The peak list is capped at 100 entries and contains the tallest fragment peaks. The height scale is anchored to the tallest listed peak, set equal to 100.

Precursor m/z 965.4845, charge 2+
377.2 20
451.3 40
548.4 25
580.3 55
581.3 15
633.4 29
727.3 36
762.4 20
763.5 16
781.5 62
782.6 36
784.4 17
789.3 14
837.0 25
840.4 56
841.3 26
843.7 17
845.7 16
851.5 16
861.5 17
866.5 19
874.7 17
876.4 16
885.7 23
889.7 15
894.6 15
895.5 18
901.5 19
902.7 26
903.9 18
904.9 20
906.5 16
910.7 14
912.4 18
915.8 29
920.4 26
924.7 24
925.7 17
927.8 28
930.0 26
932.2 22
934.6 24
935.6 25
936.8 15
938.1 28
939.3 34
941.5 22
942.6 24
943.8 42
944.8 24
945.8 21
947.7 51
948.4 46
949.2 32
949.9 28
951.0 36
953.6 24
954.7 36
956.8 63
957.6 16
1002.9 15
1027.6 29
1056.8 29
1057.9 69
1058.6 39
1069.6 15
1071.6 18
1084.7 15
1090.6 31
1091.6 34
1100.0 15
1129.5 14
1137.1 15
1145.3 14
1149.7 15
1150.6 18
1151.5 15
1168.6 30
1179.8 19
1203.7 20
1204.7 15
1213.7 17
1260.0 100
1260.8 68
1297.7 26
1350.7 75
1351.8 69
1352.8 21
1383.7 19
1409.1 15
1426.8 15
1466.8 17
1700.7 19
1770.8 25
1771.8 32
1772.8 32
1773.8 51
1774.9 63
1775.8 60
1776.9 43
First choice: (tmtpro)-C(cam)DFITQVEEEISR
Confidence: 99%
Alternatives: none
Elemental formula: C76[13C]7H133N19[15N]2O29S
Calculated mass: 1928.9474 Da
Mass error: +3.6 ppm
Share of listed intensity explained: 23%
Cleavages seen: 8 of 12
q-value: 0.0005
Protein's organism: Homo sapiens
Observed mass: 1928.954 Da
Marked peaks: 580.3 b2 | 581.3 b2 iso1 | 633.4 y5 | 727.3 b3 | 762.4 y6 | 840.4 b4 | 841.3 b4 iso1 | 861.5 y7 | 941.5 b5 | 956.8 parent-H2O^2+ | 1069.6 b6 | 1090.6 y9 | 1150.6 b7-H2O | 1168.6 b7 | 1203.7 y10 | 1204.7 y10 iso1 | 1297.7 b8 | 1350.7 y11 | 1351.8 y11 iso1 | 1426.8 b9

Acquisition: Species sampled: Homo sapiens. Conditions of this sample: strain: HEK293A; material: cells; extract: streptavidin pulldown of biotinylated proteins; multiplexed conditions: Galphaq(Q209L)-TurboID, Galphaq(wild type)-TurboID, TurboID-CaaX control. The enzyme used for digestion was trypsin. Which instrument and fragmentation? Orbitrap Fusion and CID. Fragments were measured at unit resolution, so match them within 0.5 m/z.